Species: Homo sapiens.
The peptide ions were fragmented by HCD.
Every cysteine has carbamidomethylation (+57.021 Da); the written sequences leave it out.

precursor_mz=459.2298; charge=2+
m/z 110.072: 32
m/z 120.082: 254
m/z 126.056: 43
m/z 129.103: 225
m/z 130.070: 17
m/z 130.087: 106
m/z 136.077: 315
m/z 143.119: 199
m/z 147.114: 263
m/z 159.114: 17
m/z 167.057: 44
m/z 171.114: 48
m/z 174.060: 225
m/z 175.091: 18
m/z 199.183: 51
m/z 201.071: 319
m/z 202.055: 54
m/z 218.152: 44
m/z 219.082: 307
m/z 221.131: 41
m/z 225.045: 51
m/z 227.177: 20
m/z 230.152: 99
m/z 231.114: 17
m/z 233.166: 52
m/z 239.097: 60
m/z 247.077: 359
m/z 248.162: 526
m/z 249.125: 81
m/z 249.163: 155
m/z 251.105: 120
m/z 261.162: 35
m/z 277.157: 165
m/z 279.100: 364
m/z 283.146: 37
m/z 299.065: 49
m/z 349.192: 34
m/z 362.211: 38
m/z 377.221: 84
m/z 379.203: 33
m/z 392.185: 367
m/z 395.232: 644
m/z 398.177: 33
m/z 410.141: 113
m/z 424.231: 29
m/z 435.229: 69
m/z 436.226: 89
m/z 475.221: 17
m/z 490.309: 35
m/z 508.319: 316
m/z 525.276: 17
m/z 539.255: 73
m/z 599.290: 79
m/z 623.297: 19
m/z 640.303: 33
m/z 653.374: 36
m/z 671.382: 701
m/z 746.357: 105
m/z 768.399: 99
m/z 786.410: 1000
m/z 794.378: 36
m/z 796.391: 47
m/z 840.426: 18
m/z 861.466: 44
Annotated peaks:
  147.114 y1
  248.162 y2
  395.232 y3
  508.319 y4
  671.382 y5
  786.410 y6
  247.077 b2
  410.141 b3
  129.103 y1-H2O
  130.087 y1-NH3
  230.152 y2-H2O
  377.221 y3-H2O
  490.309 y4-H2O
  653.374 y5-H2O
  768.399 y6-H2O
  219.082 a2
  221.131 FT-CO internal
  231.114 FT-H2O internal
  233.166 LF-CO internal
  249.125 FT internal
  249.163 YL-CO internal
  251.105 DY-CO internal
  261.162 LF internal
  277.157 YL internal
  279.100 DY internal
  362.211 LFT internal
  392.185 DYL internal
  525.276 YLFT internal
  539.255 DYLF internal
  120.082 immonium F
  136.077 immonium Y
Best match: MDYLFTK, 0.99
Elemental formula: C43H64N8O12S
Precursor error: +9.4 ppm
Intensity explained: 78%
Source protein: Uroplakin-1a (UPK1A, O00322)
Residues: 210-216
Neutral mass: 916.445 Da
Residues whose order the peaks leave open: none